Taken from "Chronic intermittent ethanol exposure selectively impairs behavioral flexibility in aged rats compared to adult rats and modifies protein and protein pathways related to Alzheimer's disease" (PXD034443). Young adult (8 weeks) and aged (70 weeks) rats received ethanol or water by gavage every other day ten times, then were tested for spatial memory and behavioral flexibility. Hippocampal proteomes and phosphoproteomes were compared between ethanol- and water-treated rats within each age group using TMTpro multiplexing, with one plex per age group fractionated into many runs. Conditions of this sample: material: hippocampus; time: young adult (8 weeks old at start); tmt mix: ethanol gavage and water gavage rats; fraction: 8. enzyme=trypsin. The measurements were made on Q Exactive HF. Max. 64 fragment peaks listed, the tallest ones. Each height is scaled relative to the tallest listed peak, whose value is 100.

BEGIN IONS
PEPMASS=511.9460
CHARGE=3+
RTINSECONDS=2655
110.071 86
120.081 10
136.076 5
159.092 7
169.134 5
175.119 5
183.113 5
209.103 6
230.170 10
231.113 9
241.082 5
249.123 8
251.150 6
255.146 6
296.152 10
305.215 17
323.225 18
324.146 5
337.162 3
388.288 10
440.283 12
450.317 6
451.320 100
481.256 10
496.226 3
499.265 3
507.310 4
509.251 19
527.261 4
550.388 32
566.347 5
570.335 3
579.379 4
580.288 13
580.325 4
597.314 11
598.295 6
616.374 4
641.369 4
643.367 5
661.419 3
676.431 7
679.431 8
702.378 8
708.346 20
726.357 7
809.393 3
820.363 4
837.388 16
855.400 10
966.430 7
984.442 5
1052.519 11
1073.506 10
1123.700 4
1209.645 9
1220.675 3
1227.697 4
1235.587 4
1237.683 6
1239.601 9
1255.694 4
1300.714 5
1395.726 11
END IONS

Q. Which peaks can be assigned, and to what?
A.
- y1 +K[TMTpro], 451.32
- y2 +V, 550.39
- y3 +E, 679.43
- b4, 527.26
- b5 +A, 598.30
- b6 +Q, 726.36
- b7 +E, 855.40
- b8 +E, 984.44
- y3-H2O, 661.42
- b4-H2O, 509.25
- b5-H2O, 580.29
- b6-H2O, 708.35
- b7-H2O, 837.39
- b8-H2O, 966.43
- a2, 249.12
- a4, 499.27
- internal-HA, 209.10
- internal-LH, 251.15
- internal-HAQ, 337.16
- imm. H, 110.07
- imm. F, 120.08
- cleaved tag, 305.22

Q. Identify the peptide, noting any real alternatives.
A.
  EFLHAQEEVK[TMTpro] 0.99